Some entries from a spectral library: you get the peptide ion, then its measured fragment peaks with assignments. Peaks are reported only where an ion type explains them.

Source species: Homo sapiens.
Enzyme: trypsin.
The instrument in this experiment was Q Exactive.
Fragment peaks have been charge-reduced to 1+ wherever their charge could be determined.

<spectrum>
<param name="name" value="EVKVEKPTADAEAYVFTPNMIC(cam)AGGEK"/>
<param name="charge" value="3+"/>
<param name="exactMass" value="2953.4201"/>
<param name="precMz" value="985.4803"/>
<MZ>212.103 229.119 249.124 263.139 343.144 357.213 385.172 387.149 390.198 438.273 456.283 461.237 567.318 585.325 589.267 621.266 640.330 695.414 734.358 757.385 815.918 865.390 979.442 1076.486 1177.539 1306.584 1324.603 1350.688 1368.704 1423.678 1531.757 1586.726</MZ>
<h>4 3 3 3 7 3 8 2 4 3 6 3 3 8 3 22 2 3 12 3 4 10 4 100 32 3 60 12 30 10 21 7</h>
<label>"int(PN)" "b2" "int(FT)" "int(YV)" "int(PNM)" "b3" "int(PTAD)" "int(ADAE)" "y4" "b4-H2O" "b4" "y5" "b5-H2O" "b5" "y11^2+" "y6" "b12-H2O^2+" "b6-H2O" "y7" "b14-H2O^2+" "b15^2+" "y8" "y9" "y10" "y11" "y12-H2O" "y12" "b13-H2O" "b13" "y13" "b14" "y14"</label>
</spectrum>
Confidence: confident, 99%

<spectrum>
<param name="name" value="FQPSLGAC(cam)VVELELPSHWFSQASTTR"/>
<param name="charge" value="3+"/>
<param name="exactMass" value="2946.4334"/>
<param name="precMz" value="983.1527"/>
<MZ>229.119 248.140 259.107 276.134 280.166 289.095 298.176 342.202 426.235 610.793 750.375 880.448 891.443 897.448 944.964 1083.532 1188.083 1288.114 1307.590 1404.666 1517.756 1646.795 1759.905 1888.930 1987.997 2087.057 2247.102 2672.324</MZ>
<h>11 2 16 37 8 3 4 9 7 3 12 3 2 10 11 20 13 2 3 100 27 10 3 12 26 7 12 76</h>
<label>"int(VE)" "a2" "b2-NH3" "b2" "int(PSL-H2O)" "int(GAC(cam))" "int(PSL)" "int(VEL)" "int(QPSL)" "y10^2+" "y7" "y15^2+" "y24^3+" "y8" "y16^2+" "y9" "y21^2+" "y23^2+" "y11" "y12" "y13" "y14" "y15" "y16" "y17" "y18" "y19" "b24"</label>
</spectrum>
Confidence: confident, 99%

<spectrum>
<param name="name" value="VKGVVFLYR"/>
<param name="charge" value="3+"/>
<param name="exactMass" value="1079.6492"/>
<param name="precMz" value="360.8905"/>
<MZ>84.081 86.097 112.087 120.081 129.102 136.075 157.097 158.092 175.119 211.144 228.171 233.164 256.166 261.158 268.165 285.191 321.155 338.182 356.264 384.260 403.236 451.265 483.325 598.333 630.398</MZ>
<h>24 50 1 100 20 13 1 7 26 1 10 7 6 1 1 6 9 43 8 10 3 33 3 19 2</h>
<label>"imm. K-NH3" "imm. L/I" "imm. R-NH3" "imm. F" "int(GV-CO)" "imm. Y" "int(GV)" "y1-NH3" "y1" "b2-NH3" "b2" "b5-H2O^2+" "int(GVV)" "int(FL)" "b3-NH3" "b3" "y2-NH3" "y2" "a4" "b4" "int(GVVF)" "y3" "b5" "y4" "b6"</label>
</spectrum>
Confidence: confident, 98%